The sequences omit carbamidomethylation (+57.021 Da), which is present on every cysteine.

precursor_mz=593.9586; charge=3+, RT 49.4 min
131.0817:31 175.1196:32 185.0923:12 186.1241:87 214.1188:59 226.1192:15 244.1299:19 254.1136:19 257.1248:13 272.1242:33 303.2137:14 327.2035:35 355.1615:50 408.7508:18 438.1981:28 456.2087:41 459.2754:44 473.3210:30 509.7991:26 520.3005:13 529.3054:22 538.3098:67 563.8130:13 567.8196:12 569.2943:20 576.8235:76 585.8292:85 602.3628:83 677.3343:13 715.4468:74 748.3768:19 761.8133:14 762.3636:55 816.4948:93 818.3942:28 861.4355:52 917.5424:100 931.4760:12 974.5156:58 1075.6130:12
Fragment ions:
  175.12 y1
  677.33 y5
  748.38 y6
Likeliest peptide: RTSAQNCTLATTWNR (60%)
Neutral mass: 1778.854 Da

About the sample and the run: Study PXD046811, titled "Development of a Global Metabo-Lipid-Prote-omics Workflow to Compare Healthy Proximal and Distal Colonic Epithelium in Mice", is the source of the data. The sample is from Mus musculus. Proteolytic enzyme: trypsin. MS instrument: Q Exactive HF-X | fragmentation: HCD.